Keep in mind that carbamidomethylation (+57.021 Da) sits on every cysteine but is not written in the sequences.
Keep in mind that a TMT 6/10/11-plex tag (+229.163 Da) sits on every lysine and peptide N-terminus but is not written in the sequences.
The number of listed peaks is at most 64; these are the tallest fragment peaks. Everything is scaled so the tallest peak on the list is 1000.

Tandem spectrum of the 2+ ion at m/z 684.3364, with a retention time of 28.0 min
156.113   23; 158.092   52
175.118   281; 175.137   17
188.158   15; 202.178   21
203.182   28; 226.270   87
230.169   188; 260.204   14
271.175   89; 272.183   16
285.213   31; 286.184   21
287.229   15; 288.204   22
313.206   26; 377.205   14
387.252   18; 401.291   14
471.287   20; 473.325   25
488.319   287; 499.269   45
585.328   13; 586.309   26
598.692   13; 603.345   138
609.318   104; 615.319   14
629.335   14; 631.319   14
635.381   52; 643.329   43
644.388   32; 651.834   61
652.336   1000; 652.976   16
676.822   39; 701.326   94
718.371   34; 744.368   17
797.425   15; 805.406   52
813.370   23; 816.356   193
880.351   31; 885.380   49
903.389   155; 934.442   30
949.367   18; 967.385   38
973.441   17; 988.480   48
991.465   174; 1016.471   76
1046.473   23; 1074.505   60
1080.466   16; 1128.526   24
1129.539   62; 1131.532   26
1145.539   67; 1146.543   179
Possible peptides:
  M[+15.9949]GESDDSILR	0.99
Monoisotopic mass: 1366.6601 Da | Cleavages seen: 9 of 9 | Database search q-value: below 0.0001
Fragment ions: 652.336 precursor-CH4SO 2+, 488.319 y4, 175.118 y1, 816.356 b6-CH4SO, 230.169 cleaved tag, 991.465 y9, 903.389 b7-CH4SO, 603.345 y5, 701.326 b5-CH4SO, 271.175 y2-NH3, 1016.471 b8-CH4SO, 805.406 y7, 158.092 y1-NH3, 499.269 b3-CH4SO, 967.385 b7, 718.371 y6, 880.351 b6, 934.442 y8, 288.204 y2, 471.287 y4-NH3, 949.367 b7-H2O, 1080.466 b8, 377.205 b1, 401.291 y3, 585.328 y5-H2O

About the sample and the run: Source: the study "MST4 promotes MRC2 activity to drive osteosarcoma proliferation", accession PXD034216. Sample species: Homo sapiens. Experimental condition: strain: SaOS-2; material: osteosarcoma cells; tmt mix: MST4 overexpression and empty vector control, three replicates each. Proteolytic enzyme: trypsin. Acquisition details: instrument Orbitrap Fusion, fragmentation HCD.